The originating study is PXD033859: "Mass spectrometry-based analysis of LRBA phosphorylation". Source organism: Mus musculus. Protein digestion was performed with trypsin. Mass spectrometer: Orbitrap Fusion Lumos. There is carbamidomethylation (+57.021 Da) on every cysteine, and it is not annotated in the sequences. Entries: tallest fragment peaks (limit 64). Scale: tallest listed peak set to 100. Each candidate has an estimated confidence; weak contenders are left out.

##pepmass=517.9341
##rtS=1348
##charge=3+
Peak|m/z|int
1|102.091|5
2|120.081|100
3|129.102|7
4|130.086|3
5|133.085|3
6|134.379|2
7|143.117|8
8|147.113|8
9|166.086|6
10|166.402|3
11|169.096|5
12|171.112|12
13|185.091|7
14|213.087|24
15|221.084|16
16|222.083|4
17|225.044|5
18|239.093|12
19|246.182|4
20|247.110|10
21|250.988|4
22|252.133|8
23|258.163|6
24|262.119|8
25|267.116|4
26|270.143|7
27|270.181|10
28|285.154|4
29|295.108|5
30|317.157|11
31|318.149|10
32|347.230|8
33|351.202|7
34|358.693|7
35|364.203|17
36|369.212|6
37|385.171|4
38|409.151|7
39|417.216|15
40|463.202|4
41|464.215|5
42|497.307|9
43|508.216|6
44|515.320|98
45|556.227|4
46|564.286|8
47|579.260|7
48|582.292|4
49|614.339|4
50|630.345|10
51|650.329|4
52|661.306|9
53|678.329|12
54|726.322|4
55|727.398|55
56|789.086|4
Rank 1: VAVM(ox)FNFPDPATVK - 99%
Modified residues: oxidation on M4
Chemical formula: C72H110N16O20S
Monoisotopic mass: 1550.7803 Da
Intensity explained: 77%
Cleavages seen: 11 of 13
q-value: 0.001
Source protein: Lipopolysaccharide-responsive and beige-like anchor protein (Lrba, Q9ESE1)
Location: 2154-2167
Taxon: Mus musculus
Order not fixed by the main ion series: V1-A2, P10-A11
What each peak is:
120.081  F immonium
515.320  y5
727.398  y7
213.087  internal PD
364.203  y7²⁺
417.216  b4
171.112  b2
678.329  b6
630.345  y6
318.149  internal AVM(ox)
247.110  internal VM(ox)
270.181  b3
661.306  b6-NH3
497.307  y5-H2O
252.133  internal PAT-H2O
143.117  a2
262.119  internal FN
147.113  y1
564.286  b5
347.230  y3
270.143  internal PAT
185.091  internal PD-CO
129.102  y1-H2O
258.163  y5²⁺
369.212  internal PATV
169.096  internal PA
650.329  a6
385.171  internal DPAT
246.182  y2
130.086  y1-NH3